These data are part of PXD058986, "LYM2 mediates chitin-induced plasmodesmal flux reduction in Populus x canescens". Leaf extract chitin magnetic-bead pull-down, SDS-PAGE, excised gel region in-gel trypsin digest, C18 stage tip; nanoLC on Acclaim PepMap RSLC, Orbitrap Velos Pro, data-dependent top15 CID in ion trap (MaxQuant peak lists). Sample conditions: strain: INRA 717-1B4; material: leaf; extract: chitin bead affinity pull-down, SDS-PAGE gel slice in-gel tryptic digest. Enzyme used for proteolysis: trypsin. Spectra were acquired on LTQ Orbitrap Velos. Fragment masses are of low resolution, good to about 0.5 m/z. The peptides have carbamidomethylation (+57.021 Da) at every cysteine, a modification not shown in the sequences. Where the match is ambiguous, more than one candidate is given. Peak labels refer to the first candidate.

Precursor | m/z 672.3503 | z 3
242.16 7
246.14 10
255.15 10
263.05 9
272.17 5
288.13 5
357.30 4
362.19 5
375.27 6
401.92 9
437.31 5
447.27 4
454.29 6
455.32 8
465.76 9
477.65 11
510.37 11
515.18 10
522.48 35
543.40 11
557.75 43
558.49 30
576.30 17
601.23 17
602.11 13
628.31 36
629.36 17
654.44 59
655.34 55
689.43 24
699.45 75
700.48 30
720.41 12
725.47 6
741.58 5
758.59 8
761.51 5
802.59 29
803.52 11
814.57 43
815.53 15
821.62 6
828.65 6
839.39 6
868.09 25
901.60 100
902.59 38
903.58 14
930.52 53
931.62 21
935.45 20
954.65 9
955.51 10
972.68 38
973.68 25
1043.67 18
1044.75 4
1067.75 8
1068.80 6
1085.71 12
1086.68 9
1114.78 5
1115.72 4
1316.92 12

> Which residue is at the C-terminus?
The residue is lysine (K).

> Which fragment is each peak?
246.14 y2, 263.05 b2, 357.30 y3-H2O, 362.19 b3, 375.27 y3, 401.92 b7^2, 522.48 b9^2, 543.40 y10^2, 557.75 b10^2, 576.30 b5, 601.23 b11^2, 689.43 b6, 699.45 y6, 700.48 y6 M+1, 720.41 y13^2, 802.59 b7, 803.52 b7 M+1, 814.57 y7, 815.53 y7 M+1, 868.09 y16-H2O^2, 901.60 y8, 902.59 y8 M+1, 930.52 b8, 931.62 b8 M+1, 935.45 b17^2, 954.65 y9-H2O, 972.68 y9, 973.68 y9 M+1, 1043.67 b9, 1044.75 b9 M+1, 1067.75 y10-H2O, 1068.80 y10-H2O M+1, 1085.71 y10, 1086.68 y10 M+1, 1114.78 b10, 1316.92 b12

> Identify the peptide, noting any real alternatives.
DM(ox)VDVLLQLASDPNLEVK [99%]

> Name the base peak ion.
The ion y8 gives the peak at m/z 901.60; it corresponds to the last 8 residues (SDPNLEVK), charge 1+.